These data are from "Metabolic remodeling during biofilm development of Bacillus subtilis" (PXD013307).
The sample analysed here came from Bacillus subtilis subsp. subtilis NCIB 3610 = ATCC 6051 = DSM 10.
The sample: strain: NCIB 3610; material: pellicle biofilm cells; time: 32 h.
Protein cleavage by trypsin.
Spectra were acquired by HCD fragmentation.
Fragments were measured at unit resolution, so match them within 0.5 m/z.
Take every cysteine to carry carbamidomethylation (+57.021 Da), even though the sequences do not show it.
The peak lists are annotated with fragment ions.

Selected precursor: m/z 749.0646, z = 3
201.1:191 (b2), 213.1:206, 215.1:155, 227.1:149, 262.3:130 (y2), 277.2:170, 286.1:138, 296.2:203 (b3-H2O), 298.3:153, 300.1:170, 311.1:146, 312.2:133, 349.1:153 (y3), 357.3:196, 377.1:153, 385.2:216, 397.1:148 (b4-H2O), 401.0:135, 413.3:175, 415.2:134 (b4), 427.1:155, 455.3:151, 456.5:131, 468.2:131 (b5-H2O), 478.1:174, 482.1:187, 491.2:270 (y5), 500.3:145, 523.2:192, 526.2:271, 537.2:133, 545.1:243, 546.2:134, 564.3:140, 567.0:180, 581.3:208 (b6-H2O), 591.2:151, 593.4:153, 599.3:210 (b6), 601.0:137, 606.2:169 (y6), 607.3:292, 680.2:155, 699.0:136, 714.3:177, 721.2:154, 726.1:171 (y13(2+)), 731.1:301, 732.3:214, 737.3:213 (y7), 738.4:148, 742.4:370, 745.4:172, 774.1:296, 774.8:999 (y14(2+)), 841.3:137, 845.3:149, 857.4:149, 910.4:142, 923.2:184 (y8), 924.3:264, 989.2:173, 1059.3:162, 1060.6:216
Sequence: VTITALVPPLAM(ox)VWMDAASSR
Match confidence: high
Modified residues: oxidation on M12
Elemental formula: C100H165N25O29S2
Precursor mass error: +3.3 ppm
Intensity explained: 29%
Bond coverage: 11 of 20
Taxon: Bacillus subtilis
Precursor neutral mass: 2244.172 Da
Order taken from the database: V1-T2, I3-T4, A5-L6, P9-V13, S20-R21